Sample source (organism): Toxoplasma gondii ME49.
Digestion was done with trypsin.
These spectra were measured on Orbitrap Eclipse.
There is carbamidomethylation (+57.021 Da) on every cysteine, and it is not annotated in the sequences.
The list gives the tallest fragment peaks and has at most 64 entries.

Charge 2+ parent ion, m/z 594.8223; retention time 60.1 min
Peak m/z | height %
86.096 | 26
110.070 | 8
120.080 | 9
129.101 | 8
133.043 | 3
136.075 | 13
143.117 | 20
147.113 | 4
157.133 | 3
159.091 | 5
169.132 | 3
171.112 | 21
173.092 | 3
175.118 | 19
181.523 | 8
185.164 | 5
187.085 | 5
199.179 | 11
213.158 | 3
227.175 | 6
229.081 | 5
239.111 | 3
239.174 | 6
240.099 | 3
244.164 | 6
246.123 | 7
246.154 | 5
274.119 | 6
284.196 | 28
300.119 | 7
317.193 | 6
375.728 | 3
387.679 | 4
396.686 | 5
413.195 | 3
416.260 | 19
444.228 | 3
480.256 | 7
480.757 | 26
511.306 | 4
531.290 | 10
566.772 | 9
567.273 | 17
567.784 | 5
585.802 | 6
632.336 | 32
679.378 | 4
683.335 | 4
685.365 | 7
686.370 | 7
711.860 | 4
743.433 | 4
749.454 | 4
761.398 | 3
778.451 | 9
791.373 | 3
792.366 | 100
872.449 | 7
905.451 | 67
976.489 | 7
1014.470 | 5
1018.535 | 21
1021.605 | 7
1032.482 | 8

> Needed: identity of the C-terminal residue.
Arginine, symbol R.

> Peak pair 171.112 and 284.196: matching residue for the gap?
The spacing of 113.084 matches leucine or isoleucine (L/I), whose residue mass is 113.084.

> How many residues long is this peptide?
Residue count: 11.

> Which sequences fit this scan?
- GILLCTDVAAR [0.99]

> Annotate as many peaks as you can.
86.096 (immonium L/I); 133.043 (immonium C(cam)); 143.117 (a2); 171.112 (b2); 175.118 (y1); 199.179 (internal IL-28); 227.175 (internal IL); 246.154 (y2); 274.119 (internal LC); 284.196 (b3); 317.193 (y3); 387.679 (y7-18^2+); 396.686 (y7^2+); 416.260 (y4); 444.228 (y8-18^2+); 531.290 (y5); 632.336 (y6); 792.366 (y7); 872.449 (b8); 905.451 (y8); 1018.535 (y9)

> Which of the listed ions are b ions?
b2, b3 and b8.